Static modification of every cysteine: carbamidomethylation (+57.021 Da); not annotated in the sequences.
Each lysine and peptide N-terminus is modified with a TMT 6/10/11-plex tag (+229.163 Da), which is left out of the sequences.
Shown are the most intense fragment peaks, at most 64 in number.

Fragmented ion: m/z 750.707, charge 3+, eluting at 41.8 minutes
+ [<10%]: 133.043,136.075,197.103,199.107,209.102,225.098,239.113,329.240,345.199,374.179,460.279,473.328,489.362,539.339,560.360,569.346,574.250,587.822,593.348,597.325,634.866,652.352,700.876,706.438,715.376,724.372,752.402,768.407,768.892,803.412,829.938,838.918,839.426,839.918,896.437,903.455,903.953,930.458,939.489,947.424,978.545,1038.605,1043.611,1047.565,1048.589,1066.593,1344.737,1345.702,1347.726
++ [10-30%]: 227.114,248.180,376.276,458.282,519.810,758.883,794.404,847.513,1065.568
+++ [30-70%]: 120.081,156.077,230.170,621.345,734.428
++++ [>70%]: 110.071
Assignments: {"110.071": "imm. H", "120.081": "imm. F", "136.075": "imm. Y", "156.077": "y1", "197.103": "int SH-CO", "209.102": "y2-H2O", "225.098": "int SH", "227.114": "y2", "230.170": "intact tag", "239.113": "int HT", "345.199": "b1", "374.179": "y3", "458.282": "b2", "593.348": "a3", "621.345": "b3", "652.352": "b9(2+)", "706.438": "a4", "715.376": "b11-H2O(2+)", "724.372": "b11(2+)", "734.428": "b4", "758.883": "b12-H2O(2+)", "794.404": "b13-H2O(2+)", "803.412": "b13(2+)", "829.938": "b14-H2O(2+)", "838.918": "b14(2+)", "847.513": "b5", "903.455": "b15(2+)", "903.953": "b15(2+) M+1", "947.424": "y10", "978.545": "b6", "1047.565": "b7-H2O", "1065.568": "b7"}
Peptide candidates:
* DLYILMSHTSGSAAEAFAH [almost certain, 99%]
Modified residues: only the fixed ones
Elemental formula: C97[13C]4H153N24[15N]O31S
Share of listed intensity explained: 71%
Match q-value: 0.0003
Source protein: Retinol-binding protein 3 (RBP3, P10745)
Organism: Homo sapiens
Observed mass: 2249.099 Da
Termini: one end was not made by the enzyme
Stretches of unproven order: H8-T9, S10-G11, S12-A13

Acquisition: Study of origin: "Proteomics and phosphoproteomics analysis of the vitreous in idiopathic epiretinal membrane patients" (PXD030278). The origin of the sample is Homo sapiens. Recorded for this sample: material: vitreous humor. Protein cleavage by trypsin. The spectra come from Orbitrap Exploris 480, and fragmentation was by HCD.